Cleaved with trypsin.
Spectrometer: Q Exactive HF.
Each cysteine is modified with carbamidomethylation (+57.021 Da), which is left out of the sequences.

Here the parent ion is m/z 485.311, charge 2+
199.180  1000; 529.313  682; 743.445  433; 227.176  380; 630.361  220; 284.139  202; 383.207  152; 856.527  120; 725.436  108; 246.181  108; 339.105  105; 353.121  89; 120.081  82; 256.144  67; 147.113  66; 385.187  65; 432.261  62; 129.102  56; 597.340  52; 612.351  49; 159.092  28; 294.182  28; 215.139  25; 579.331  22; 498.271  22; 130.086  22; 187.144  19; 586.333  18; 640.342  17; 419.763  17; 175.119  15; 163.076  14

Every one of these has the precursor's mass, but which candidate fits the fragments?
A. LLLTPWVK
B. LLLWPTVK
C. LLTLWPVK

The answer is A, LLLTPWVK. Count of matched b and y ions: 8 for A, 6 for B and 6 for C.

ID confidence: 0.99
Peaks accounted for:
- 147.11: y(1)
- 246.18: y(2)
- 432.26: y(3)
- 529.31: y(4)
- 630.36: y(5)
- 743.45: y(6)
- 856.53: y(7)
- 227.18: b(2)
- 129.10: y(1)-18
- 130.09: y(1)-17
- 612.35: y(5)-18
- 725.44: y(6)-18
- 419.76: y(7)-18^2
- 199.18: a(2)
- 187.14: internal LT-28
- 215.14: internal LT
- 256.14: internal PW-28
- 284.14: internal PW
- 383.21: internal PWV
- 385.19: internal TPW
- 498.27: internal LTPW
- 159.09: imm(W)